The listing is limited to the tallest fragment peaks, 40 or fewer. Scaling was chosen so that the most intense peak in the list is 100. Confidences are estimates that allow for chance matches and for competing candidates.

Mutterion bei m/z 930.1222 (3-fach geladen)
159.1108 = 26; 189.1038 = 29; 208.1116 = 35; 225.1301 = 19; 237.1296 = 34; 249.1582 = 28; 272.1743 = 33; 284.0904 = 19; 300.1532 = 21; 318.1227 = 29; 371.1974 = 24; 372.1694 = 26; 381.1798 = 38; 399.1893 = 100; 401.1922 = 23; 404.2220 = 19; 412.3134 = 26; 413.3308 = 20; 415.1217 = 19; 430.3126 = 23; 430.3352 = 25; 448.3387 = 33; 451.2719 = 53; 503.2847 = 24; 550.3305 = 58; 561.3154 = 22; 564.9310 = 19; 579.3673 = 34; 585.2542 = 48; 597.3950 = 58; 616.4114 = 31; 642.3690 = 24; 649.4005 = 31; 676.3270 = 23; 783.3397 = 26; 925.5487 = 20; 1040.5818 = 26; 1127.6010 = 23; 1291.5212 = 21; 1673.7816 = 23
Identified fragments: 451.27 [y3 +YLR] | 550.33 [y4 +V] | 649.40 [y5 +V] | 925.55 [y7 +YL] | 1040.58 [y8 +D] | 1127.60 [y9 +S] | 399.19 [b4] | 585.25 [b6 +AD] | 381.18 [b4-H2O] | 300.15 [int(ADL)]
Possible peptides:
1. [-17.0265]-QTSVADLLASFNDQSTSDYLVVYLR (confidence 0.90)
Mods: cyclisation to pyroglutamate on the N-terminus; Calculated mass: 2787.3603 Da; Mass error: -5.6 ppm; Backbone bonds with an ion: 8 of 24; From protein: Ubiquitin thioesterase OTUB1 (Otub1, B2RYG6); Protein positions: 152-176; Observed mass: 2787.345 Da; Stretches of unproven order: Q1-V4, A5-D6, L7-T16, Y19-L20, Y23-R25

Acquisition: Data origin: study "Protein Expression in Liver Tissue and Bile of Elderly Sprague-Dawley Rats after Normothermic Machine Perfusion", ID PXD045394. The sample analysed here came from Rattus norvegicus. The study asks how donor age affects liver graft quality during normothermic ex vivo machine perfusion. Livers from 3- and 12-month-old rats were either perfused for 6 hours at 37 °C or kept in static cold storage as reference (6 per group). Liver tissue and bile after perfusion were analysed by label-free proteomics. Liver tissue homogenized and lyophilized; bile after 6 h perfusion; FASP digestion and desalting; nanoHPLC (UltiMate 3000) coupled to ESI-QTOF Impact II; ProteinScape label-free quantification, emPAI for bile. Peptides were generated by digestion with trypsin. Instrument | impact II.